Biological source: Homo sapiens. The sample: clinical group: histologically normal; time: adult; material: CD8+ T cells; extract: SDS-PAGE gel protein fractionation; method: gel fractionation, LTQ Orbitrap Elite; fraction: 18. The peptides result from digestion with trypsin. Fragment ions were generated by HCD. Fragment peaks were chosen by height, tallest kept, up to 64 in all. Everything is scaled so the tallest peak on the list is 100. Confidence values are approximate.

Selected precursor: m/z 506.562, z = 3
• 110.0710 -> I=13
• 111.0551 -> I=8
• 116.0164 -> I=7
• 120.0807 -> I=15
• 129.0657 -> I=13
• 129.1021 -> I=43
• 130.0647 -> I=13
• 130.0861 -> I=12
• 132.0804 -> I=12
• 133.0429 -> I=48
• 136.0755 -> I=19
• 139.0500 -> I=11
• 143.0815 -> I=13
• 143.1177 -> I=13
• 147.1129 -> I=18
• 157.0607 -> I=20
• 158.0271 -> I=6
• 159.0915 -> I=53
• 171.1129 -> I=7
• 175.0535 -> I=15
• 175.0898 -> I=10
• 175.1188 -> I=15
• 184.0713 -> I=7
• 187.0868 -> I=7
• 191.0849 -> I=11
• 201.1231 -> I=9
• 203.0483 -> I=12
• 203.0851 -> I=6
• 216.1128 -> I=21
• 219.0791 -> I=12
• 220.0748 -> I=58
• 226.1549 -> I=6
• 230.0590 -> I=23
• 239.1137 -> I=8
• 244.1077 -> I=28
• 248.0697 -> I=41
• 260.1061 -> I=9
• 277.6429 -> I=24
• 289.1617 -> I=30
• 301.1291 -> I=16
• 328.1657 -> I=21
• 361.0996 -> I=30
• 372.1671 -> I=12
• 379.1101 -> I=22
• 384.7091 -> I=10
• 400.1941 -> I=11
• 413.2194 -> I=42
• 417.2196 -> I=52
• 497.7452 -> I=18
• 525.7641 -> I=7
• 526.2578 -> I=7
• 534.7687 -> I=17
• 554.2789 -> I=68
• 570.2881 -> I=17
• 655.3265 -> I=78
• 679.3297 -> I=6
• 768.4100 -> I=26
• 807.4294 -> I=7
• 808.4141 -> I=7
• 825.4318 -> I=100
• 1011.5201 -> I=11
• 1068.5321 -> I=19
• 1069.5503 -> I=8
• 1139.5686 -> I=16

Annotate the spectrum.
m/z 175.1188: y1
m/z 289.1617: y3
m/z 417.2196: y4
m/z 554.2789: y5
m/z 277.6429: y5++
m/z 655.3265: y6
m/z 328.1657: y6++
m/z 768.4100: y7
m/z 384.7091: y7++
m/z 825.4318: y8
m/z 413.2194: y8++
m/z 1011.5201: y9
m/z 1068.5321: y10
m/z 534.7687: y10++
m/z 1139.5686: y11
m/z 570.2881: y11++
m/z 679.3297: y13++
m/z 248.0697: b2
m/z 379.1101: b3
m/z 400.1941: y4-NH3
m/z 497.7452: y9-NH3++
m/z 525.7641: y10-H2O++
m/z 526.2578: y10-NH3++
m/z 230.0590: b2-H2O
m/z 361.0996: b3-H2O
m/z 133.0429: a1
m/z 220.0748: a2
m/z 129.0657: internal-AG
m/z 143.1177: internal-GL-CO
m/z 171.1129: internal-GL
m/z 175.0898: internal-MA-CO
m/z 191.0849: internal-SM-CO
m/z 203.0851: internal-MA
m/z 216.1128: internal-GW-CO
m/z 219.0791: internal-SM
m/z 239.1137: internal-TH
m/z 244.1077: internal-GW
m/z 260.1061: internal-MAG
m/z 301.1291: internal-GWG
m/z 372.1671: internal-AGWG
m/z 110.0710: immonium H
m/z 159.0915: immonium W

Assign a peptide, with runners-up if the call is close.
C[Carbamidomethyl]SMAGWGLTHQGGR - 0.99

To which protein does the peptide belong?
Granzyme M (GZMM, P51124), residues 145 to 158.

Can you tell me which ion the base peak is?
The signal at m/z 825.4318 corresponds to y8, namely the last 8 residues (GLTHQGGR), charge 1+.

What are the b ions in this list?
b2 and b3.

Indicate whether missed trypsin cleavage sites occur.
Zero missed sites.